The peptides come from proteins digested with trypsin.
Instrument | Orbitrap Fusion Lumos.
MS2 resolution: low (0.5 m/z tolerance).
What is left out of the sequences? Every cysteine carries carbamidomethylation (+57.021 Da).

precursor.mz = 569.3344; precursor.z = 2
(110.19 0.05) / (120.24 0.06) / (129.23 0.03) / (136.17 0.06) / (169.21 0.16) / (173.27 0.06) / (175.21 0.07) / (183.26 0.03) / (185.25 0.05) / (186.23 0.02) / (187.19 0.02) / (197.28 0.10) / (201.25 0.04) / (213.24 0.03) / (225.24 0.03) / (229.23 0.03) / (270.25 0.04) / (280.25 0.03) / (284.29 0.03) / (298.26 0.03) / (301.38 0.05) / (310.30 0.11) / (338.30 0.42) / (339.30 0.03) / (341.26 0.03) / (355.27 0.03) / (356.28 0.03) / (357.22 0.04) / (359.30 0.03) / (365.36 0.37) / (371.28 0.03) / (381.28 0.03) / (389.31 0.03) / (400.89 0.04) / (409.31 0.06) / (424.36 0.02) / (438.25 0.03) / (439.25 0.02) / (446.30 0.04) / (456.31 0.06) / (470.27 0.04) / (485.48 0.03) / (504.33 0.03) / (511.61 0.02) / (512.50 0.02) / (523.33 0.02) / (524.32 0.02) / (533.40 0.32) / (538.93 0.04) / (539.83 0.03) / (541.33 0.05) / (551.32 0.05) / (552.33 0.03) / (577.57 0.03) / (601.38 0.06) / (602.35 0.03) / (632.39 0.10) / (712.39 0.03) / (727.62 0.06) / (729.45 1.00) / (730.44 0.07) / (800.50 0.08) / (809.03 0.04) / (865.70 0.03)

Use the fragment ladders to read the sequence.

The precursor at m/z 569.3344 with charge 2+ has a neutral mass of 1136.654 Da.

y series read C-terminus first; origin at water plus a proton (19.018):
y1 175.21: +156.19 = R
y3 359.30: +184.09 = a gap, perhaps A + L/I, or P + S
y4 446.30: +87.00 = S
y5 533.40: +87.10 = S
y6 632.39: +98.99 = V
y7 729.45: +97.06 = P
y8 800.50: +71.05 = A
From the last y ion to the whole peptide (MH+): 337.16 = an unassigned stretch

From a start of one proton (1.007), the b ions read from the N-terminal end:
b2 225.24: +224.23 = a gap, perhaps H + S
b3 338.30: +113.06 = L/I
b4 409.31: +71.01 = A

Putting the steps together: [224.23 Da]LAPVSS[184.09 Da]R. This is not a full sequence. Read L as L or I.

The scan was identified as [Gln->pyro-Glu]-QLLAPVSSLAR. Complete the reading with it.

[Gln->pyro-Glu]-QL weighs 224.116, for the gap of 224.23.
LA weighs 184.121, for the gap of 184.09.
Whole peptide: calculated 1136.655 Da, measured 1136.654.

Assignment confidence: 99%
Explained peaks: y1 at 175.21, a2 at 197.28, b2 at 225.24, a3 at 310.30, b3 at 338.30, y3-18 at 341.26, y3 at 359.30, y7^2 at 365.36, a4 at 381.28, b4 at 409.31, y4 at 446.30, y5 at 533.40, y6 at 632.39, y7 at 729.45, y7 M+1 at 730.44, y8 at 800.50